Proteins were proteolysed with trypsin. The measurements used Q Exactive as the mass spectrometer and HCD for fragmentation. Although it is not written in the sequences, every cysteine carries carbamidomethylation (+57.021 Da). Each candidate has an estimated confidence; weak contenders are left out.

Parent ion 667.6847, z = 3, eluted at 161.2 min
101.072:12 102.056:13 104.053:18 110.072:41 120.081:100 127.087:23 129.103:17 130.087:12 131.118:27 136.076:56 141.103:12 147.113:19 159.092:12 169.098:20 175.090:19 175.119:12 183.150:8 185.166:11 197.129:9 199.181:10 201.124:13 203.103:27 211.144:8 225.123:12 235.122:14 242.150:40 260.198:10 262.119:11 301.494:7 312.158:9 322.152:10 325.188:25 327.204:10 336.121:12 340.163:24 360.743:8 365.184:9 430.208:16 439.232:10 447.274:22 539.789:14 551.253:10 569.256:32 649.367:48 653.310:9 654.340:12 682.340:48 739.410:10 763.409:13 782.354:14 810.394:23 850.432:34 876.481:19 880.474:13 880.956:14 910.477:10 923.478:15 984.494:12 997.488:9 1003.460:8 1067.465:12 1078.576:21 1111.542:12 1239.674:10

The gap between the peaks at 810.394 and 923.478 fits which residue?
Spacing 113.084 -> leucine or isoleucine (L/I), residue mass 113.084.

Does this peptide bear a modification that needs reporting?
No.

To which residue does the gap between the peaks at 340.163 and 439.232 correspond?
Observed 99.069, residue mass 99.068, matched to valine (V).

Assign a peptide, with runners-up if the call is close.
LQPPSGTELPAFNPIVHPS, probability 99%

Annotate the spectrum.
120.081: immonium F | 649.367: y6 | 110.072: immonium H | 242.150: b2 | 569.256: internal PPSGTE | 203.103: y2 | 325.188: y6++ | 340.163: y3 | 810.394: b8 | 447.274: internal PIVH | 1078.576: y10 | 430.208: internal PAFN | 923.478: b9 | 539.789: y10++ | 102.056: immonium E | 763.409: y7 | 101.072: immonium Q | 225.123: b2-NH3 | 910.477: y8 | 439.232: y4 | 322.152: y3-H2O

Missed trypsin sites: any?
There are none.

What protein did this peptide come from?
ADP-ribosylation factor-binding protein GGA1 (GGA1, Q9UJY5, Homo sapiens), residues 572 to 590; it is shared, with other genes numbering 24.

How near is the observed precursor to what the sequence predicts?
Theoretical m/z = 667.6862, thus error = -2.2 ppm.

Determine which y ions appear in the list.
y2, y3, y4, y6, y7, y8 and y10.